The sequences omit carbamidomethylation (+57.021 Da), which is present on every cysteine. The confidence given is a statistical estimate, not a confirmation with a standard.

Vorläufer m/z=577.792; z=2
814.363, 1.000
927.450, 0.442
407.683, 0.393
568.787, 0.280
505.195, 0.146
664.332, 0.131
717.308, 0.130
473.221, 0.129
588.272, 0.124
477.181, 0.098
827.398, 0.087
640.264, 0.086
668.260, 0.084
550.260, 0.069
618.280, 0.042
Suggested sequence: QVLPEDYYK
Assignment confidence: firm, 99%
Chemical formula: C54H79N11O17; Theoretical neutral mass: 1153.5655 Da; Share of listed intensity explained: 87%; Backbone bonds with an ion: 4 of 8; Observed mass: 1153.569 Da; Residues whose order the peaks leave open: Q1-V2, D6-K9
Peaks accounted for:
588.272 → y4
717.308 → y5
814.363 → y6
407.683 → y6++
927.450 → y7
664.332 → b6-H2O
827.398 → b7-H2O
568.787 → prec-H2O++
505.195 → internal-PEDY
668.260 → internal-PEDYY

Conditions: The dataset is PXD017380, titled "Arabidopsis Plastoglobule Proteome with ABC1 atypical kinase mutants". Sample source (organism): Arabidopsis thaliana. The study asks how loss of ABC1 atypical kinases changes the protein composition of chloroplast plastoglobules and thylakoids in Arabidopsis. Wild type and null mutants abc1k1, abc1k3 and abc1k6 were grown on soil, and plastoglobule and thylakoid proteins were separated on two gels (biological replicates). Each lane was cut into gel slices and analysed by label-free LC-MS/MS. Experimental condition: strain: Col-0; time: 2.5 weeks growth; medium: soil, 16 hour photoperiod. Protease for the digest: trypsin. Mass spectrometer: Q Exactive.